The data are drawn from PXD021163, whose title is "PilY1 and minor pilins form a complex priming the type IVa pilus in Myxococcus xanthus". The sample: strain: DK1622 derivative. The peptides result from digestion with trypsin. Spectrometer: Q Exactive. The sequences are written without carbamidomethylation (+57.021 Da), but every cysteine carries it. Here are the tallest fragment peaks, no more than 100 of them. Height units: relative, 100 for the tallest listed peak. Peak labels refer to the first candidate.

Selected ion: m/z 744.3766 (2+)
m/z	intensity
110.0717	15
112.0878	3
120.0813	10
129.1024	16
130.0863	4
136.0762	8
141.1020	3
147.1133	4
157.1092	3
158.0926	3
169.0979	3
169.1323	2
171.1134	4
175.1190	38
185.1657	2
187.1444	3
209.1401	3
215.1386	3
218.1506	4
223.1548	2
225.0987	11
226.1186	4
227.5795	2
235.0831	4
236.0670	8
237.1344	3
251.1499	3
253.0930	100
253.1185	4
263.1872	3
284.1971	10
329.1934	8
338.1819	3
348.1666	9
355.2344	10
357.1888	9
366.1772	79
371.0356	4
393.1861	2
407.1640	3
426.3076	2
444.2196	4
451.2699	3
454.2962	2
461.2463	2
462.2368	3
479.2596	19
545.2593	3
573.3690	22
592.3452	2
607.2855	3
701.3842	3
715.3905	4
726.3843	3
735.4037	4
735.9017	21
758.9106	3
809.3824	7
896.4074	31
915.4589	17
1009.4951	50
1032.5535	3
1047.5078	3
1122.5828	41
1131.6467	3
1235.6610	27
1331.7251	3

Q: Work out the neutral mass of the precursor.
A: Multiplying (m/z − 1.00728) by 2 gives a neutral mass of 1486.739 Da.

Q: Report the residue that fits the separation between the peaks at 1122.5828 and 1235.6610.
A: They sit 113.0782 apart, and that matches leucine or isoleucine (L/I) (residue mass 113.0841).

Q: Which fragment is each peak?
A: [(175.1190, "y1"), (444.2196, "y4"), (607.2855, "y5"), (809.3824, "y7"), (896.4074, "y8"), (1009.4951, "y9"), (1122.5828, "y10"), (1235.6610, "y11"), (253.0930, "b2"), (366.1772, "b3"), (479.2596, "b4"), (592.3452, "b5"), (157.1092, "y1-H2O"), (158.0926, "y1-NH3"), (235.0831, "b2-H2O"), (348.1666, "b3-H2O"), (461.2463, "b4-H2O"), (225.0987, "a2"), (338.1819, "a3"), (451.2699, "a4"), (223.1548, "internal-HL-CO"), (251.1499, "internal-HL"), (110.0717, "Imm-H"), (112.0878, "Imm-R-NH3"), (136.0762, "Imm-Y")]

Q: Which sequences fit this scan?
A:
1. DHLIISTTYGPDR (99%)
Probably mixed in: RAEVASSVDATLLR, 2+, precursor 744.41. Ions: b3 357.1888, y5 573.3690, b9 915.4589, y13 1331.7251